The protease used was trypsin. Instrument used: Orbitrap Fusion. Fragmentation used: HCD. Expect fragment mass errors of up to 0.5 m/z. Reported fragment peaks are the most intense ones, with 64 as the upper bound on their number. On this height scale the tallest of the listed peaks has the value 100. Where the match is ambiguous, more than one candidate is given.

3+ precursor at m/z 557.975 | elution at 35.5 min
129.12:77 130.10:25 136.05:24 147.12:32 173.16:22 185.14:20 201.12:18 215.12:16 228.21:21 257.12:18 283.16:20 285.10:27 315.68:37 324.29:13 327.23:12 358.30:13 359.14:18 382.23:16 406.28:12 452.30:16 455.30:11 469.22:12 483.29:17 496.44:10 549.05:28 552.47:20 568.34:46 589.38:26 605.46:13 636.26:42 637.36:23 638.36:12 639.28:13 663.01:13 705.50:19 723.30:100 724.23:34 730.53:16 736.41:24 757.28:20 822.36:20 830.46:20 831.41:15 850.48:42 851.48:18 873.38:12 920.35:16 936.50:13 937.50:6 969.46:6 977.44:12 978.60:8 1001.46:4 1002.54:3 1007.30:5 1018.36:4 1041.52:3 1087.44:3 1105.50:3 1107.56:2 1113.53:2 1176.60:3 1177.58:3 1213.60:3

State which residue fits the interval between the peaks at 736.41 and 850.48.
Gap 114.07: asparagine (N), residue mass 114.04.

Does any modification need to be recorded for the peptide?
Nope.

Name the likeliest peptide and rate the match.
LKLNVPANVSTEQMK 0.99

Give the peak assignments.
[(129.12, "y1-18"), (147.12, "y1"), (327.23, "a3"), (406.28, "y3"), (452.30, "b4-17"), (469.22, "b4 or y8^2+"), (568.34, "b5"), (636.26, "y5"), (637.36, "y5 isotope"), (723.30, "y6"), (724.23, "y6 isotope"), (736.41, "b7"), (822.36, "y7"), (850.48, "b8"), (851.48, "b8 isotope"), (936.50, "y8"), (937.50, "y8 isotope"), (1007.30, "y9"), (1087.44, "y10-17")]

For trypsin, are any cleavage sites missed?
1, namely after K2.

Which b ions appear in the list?
b5, b7 and b8.